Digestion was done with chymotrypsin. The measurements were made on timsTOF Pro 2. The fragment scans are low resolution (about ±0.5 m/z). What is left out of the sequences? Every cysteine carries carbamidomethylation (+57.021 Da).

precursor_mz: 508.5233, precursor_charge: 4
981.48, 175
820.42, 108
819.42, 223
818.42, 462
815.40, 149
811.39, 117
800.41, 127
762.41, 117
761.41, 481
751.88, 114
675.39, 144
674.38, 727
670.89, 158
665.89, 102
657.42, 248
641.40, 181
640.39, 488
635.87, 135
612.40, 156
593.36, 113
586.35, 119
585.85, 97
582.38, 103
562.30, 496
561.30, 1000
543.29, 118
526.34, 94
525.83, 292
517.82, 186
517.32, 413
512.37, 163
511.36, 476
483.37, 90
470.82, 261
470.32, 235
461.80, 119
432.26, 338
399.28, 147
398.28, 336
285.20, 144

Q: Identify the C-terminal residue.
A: Tryptophan (W).

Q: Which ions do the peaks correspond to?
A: 432.26: y3; 561.30: y4; 674.38: y5; 761.41: y6; 818.42: y7; 981.48: y8; 285.20: b2; 398.28: b3; 511.36: b4; 640.39: b5; 461.80: b8 2+; 525.83: b9 2+; 635.87: b11 2+; 586.35: b15 3+; 543.29: y4-H2O; 751.88: y13-H2O 2+; 483.37: a4; 612.40: a5; 800.41: b14 2+ or y7-H2O; 512.37: b4 isotope; 562.30: y4 isotope; 641.40: b5 isotope; 675.39: y5 isotope; 762.41: y6 isotope; 819.42: y7 isotope

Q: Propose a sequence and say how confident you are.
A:
1. RQLIEKGPQYGSLERAW | 99%

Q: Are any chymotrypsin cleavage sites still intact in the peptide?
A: 3 missed, following L3, Y10 and L13.

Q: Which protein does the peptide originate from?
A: Protein kinase C and casein kinase substrate in neurons protein 1 (PACSIN1, Q9BY11), residues 68 to 84.